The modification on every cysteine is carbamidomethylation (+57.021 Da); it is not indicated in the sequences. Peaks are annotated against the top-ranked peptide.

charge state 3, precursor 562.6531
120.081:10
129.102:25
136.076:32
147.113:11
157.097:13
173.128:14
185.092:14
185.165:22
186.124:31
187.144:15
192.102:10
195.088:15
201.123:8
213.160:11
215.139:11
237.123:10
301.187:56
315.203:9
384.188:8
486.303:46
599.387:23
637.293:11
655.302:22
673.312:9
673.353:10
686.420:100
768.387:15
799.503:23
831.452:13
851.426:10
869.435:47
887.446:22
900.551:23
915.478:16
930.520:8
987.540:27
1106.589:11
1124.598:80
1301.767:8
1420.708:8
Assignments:
| m/z | ion |
|---|---|
| 129.102 | y1-H2O |
| 147.113 | y1 |
| 157.097 | a2 |
| 173.128 | int IS-CO |
| 185.092 | b2 |
| 186.124 | y2-H2O |
| 187.144 | int TI-CO |
| 201.123 | int IS |
| 215.139 | int TI |
| 301.187 | y3 |
| 384.188 | b4 |
| 486.303 | y5 |
| 599.387 | y6 |
| 655.302 | b7-H2O |
| 673.312 | b7 |
| 686.420 | y7 |
| 768.387 | b8-H2O |
| 799.503 | y8 |
| 869.435 | b9-H2O |
| 887.446 | b9 |
| 900.551 | y9 |
Assignment: SPAQTSTITISIGKPGK (confidence 99%)
Modified residues: none
Molecular formula: C73H128N20O25
Explained intensity: 63%
Precursor neutral mass: 1684.937 Da

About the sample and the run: Sample origin: Nitrososphaera viennensis EN76. The sample: strain: EN76; material: membrane fraction; medium: freshwater medium with ammonium chloride and pyruvate; setting: continuous bioreactor culture; extract: n-dodecyl-beta-D-maltoside solubilised membrane proteins, gel bands. Digest: trypsin. Spectrometer: Q Exactive HF. These are deconvoluted peaks, so an ion of higher charge, the precursor included, can appear at its 1+ m/z.